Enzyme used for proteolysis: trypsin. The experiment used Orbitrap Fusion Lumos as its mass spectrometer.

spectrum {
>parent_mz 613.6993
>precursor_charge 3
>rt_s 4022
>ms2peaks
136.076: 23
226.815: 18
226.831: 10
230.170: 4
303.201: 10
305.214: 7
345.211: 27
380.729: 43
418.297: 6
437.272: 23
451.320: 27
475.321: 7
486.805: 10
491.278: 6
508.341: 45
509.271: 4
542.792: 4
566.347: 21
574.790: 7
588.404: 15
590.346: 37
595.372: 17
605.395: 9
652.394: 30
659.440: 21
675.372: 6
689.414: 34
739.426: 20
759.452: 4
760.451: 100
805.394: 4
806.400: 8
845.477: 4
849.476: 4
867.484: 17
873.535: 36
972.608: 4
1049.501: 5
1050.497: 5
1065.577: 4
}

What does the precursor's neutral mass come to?
1838.076 Da, where the mass equals 3 times (m/z − 1.00728).

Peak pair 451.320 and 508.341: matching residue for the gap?
The step is 57.021; glycine (G) has residue mass 57.021 and matches it.

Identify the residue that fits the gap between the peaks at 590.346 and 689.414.
Observed difference: 99.068. Matching residue: valine (V). Residue mass: 99.068.

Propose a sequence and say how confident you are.
- (tmtpro)-GEVVALVGASGSGK(tmtpro) (confidence 99%)

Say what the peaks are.
cleaved tag 305.214, y1 451.320, b2 491.278, y2 508.341, b3 590.346, y3 595.372, y4 652.394, b4 689.414, y5 739.426, b5 760.451, y7-H2O 849.476, y7 867.484, b6 873.535, b7 972.608

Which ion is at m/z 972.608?
Ion b7 is the peak at m/z 972.608: the first 7 residues (GEVVALV), charge 1+.

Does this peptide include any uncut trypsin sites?
It has none.

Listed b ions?
b2, b3, b4, b5, b6 and b7.